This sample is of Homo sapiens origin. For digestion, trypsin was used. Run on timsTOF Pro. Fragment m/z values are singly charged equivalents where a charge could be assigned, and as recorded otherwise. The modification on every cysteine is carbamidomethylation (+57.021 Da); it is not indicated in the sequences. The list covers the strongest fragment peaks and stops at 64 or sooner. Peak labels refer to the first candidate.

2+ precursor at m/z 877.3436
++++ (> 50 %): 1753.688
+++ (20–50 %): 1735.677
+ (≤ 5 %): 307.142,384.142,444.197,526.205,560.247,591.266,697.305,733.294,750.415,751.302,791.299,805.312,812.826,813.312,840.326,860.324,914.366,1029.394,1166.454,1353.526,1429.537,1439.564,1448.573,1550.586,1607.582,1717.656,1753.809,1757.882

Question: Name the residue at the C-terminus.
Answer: Lysine (K)

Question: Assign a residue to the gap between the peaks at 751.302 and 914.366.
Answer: Between the peaks lies a gap of 163.064, matching tyrosine (Y), for which the residue mass is 163.063.

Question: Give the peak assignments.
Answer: 1753.688: p+ | 840.326: b(7)+ | 1166.454: y(8)+ | 914.366: y(6)+ | 1029.394: y(7)+ | 1607.582: b(12)+ | 1439.564: y(10)+ | 307.142: y(2)+ | 591.266: y(4)+ | 1429.537: b(11)-H2O+ | 1550.586: y(11)-NH3+ | 812.826: y(12)++ | 751.302: y(5)+

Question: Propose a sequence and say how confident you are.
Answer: EGQSWHDYCFHCK
Match probability: 0.99

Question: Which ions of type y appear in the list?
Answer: y2, y4, y5, y6, y7, y8, y10 and y12.

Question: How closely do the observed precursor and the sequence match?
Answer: m/z (calc) = 877.3459; error = -2.7 ppm.

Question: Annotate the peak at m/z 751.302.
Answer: The ion observed at m/z 751.302 is y(5)+. It represents the last 5 residues (CFHCK), charge 1+.